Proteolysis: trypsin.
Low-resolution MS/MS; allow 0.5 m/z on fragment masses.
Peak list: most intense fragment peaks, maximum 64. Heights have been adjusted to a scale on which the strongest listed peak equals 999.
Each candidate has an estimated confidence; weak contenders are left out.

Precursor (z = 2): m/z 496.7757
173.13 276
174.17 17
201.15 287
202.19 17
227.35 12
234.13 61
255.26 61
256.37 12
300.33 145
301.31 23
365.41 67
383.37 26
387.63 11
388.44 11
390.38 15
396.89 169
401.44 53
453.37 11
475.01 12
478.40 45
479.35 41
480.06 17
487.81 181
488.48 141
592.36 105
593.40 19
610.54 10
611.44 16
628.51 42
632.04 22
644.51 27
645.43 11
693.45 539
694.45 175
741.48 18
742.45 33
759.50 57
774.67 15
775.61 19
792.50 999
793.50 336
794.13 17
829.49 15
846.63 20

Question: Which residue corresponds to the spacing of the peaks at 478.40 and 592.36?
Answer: gap=113.96; residue=asparagine (N); residue mass=114.04

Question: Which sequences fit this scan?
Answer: SLVTNLMSK
Assignment confidence: 0.99

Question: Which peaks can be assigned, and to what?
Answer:
792.50	y(7)
693.45	y(6)
793.50	y(7) M+1
201.15	b(2)
173.13	a(2)
487.81	prec-H2O^2
694.45	y(6) M+1
396.89	y(7)^2
300.33	b(3)
592.36	y(5)
365.41	y(3)
234.13	y(2)
759.50	b(7)
401.44	b(4)
478.40	y(4)
628.51	b(6)
742.45	b(7)-NH3
383.37	b(4)-H2O
593.40	y(5) M+1

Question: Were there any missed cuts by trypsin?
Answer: Missed cleavages: none.

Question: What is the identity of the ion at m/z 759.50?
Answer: m/z 759.50 is due to b(7), that is, the first 7 residues (SLVTNLM), charge 1+.